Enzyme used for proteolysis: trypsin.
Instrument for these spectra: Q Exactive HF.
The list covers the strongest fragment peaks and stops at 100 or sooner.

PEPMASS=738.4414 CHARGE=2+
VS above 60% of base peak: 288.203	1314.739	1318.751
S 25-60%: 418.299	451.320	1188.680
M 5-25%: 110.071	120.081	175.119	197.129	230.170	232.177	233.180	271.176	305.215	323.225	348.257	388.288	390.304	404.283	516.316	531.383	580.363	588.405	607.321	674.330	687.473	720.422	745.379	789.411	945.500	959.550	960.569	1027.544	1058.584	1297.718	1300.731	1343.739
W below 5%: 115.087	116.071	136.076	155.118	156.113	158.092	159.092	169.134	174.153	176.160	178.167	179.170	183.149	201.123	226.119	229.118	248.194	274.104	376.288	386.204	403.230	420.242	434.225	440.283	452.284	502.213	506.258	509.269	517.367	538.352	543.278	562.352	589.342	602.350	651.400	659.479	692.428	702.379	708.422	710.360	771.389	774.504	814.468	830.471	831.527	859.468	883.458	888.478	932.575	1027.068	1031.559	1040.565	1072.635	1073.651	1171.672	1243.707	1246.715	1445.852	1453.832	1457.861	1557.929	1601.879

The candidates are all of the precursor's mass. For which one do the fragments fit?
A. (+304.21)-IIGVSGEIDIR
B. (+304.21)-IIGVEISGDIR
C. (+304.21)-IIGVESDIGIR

(+304.21)-IIGVSGEIDIR, labeled A.

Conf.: confident, 99%
What each peak is: y2 288.203, b1 418.299, b9 1188.680, tag ion 305.215, y10 1058.584, y1 175.119, y9 945.500, a1 390.304, b2 531.383, b4 687.473, b7 960.569, b3 588.405, y2-NH3 271.176, y7 789.411, y4 516.316, b5 774.504, y1-NH3 158.092, b6 831.527, b8 1073.651, a4 659.479, internal-SGE 274.104, y8 888.478, y3 403.230, y6 702.379, y3-NH3 386.204, a7 932.575, y10-H2O 1040.565